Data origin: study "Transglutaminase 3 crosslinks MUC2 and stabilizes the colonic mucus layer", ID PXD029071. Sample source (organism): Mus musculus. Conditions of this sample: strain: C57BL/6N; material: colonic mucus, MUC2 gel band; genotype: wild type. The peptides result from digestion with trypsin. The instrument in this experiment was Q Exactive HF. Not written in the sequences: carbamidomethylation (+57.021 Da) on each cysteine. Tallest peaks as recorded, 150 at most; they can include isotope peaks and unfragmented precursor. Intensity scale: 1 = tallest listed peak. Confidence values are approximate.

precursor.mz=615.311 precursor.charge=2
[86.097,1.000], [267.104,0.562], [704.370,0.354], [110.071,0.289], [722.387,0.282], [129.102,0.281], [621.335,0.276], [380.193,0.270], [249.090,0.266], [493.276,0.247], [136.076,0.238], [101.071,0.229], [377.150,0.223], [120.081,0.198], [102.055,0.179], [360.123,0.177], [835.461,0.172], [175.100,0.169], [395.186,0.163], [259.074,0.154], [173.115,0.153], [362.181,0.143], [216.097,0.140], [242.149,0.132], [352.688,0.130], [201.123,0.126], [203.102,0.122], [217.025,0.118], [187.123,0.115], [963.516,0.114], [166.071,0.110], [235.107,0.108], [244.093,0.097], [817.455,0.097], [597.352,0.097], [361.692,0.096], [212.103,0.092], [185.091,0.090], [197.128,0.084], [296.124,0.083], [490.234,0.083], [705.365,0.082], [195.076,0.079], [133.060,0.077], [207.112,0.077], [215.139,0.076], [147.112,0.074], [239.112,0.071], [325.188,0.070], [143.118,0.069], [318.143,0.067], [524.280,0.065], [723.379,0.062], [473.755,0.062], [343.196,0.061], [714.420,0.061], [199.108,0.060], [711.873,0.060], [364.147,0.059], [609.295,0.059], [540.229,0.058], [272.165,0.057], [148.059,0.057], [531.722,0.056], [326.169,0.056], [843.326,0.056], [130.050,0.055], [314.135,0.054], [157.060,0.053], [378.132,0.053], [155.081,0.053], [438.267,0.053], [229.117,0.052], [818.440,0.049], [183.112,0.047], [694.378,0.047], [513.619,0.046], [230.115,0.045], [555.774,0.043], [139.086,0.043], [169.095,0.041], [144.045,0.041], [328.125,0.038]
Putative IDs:
1. HEIIQTLQM[Oxidation]T - near certain, 99%
Modifications: oxidation on M9
Molecular formula: C52H88N14O18S
Theoretical neutral mass: 1228.6122 Da
Share of listed intensity explained: 57%
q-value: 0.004
Observed mass: 1228.607 Da
Cleavage: one end was not made by the enzyme
Marked peaks:
imm. L/I: 86.097
b2: 267.104
b6-18: 704.370
imm. H: 110.071
b6: 722.387
b5: 621.335
b3: 380.193
y2-18: 249.090
b4: 493.276
imm. Q: 101.071
y3-18: 377.150
y1-18: 102.055
b7: 835.461
b3-18: 362.181
int IQ: 242.149
b6-18^2: 352.688
y2-64: 203.102
b8: 963.516
b7-18: 817.455
b6^2: 361.692
int QT-18: 212.103
int TL-18: 197.128
y4-18: 490.234
int TL: 215.139
a2: 239.112
int IQT-18: 325.188
b8-17^2: 473.755
int IQT: 343.196
y5: 609.295
y3-17: 378.132
b7-17: 818.440
int QT: 230.115
b9^2: 555.774